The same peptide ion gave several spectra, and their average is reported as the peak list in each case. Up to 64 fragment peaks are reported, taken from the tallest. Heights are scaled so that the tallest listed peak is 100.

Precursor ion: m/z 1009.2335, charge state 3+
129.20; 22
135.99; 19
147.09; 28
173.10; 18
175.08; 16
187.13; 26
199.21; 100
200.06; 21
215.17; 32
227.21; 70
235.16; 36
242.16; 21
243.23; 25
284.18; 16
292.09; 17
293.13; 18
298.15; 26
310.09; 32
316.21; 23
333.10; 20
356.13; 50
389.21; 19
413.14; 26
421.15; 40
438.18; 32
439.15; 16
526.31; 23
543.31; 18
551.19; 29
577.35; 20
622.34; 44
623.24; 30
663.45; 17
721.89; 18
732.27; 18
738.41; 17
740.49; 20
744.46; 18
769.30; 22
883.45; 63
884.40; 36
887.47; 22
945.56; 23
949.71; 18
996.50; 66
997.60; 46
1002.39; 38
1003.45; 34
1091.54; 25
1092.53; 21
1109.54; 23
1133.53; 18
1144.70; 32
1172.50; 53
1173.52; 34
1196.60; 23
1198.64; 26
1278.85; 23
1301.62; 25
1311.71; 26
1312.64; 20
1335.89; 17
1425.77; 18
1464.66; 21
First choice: LIELGLVPHLLSDSLLDSLLN(deam)FAIQYK, probability 95%
Monoisotopic mass: 3024.6787 Da; Backbone bonds with an ion: 17 of 26
Ions assigned: 135.99 is imm(Y) | 147.09 is y(1) | 199.21 is a(2) | 227.21 is b(2) | 235.16 is b(4)++ | 292.09 is y(2)-H2O | 293.13 is y(2)-NH3 | 310.09 is y(2) | 356.13 is b(3) | 421.15 is y(3)-NH3 | 438.18 is y(3) | 526.31 is b(5) | 543.31 is b(10)++ | 551.19 is y(4) | 622.34 is y(5) | 738.41 is b(7) | 744.46 is b(14)++ | 769.30 is y(6) | 884.40 is y(7) | 949.71 is b(18)-H2O++ | 1144.70 is y(20)++ | 1198.64 is b(11) | 1312.64 is y(11) | 1335.89 is y(24)++ | 1425.77 is y(12)

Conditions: Sample origin: Zea mays. MS2 fragmentation method: HCD. Fragment m/z values are accurate only to about 0.5.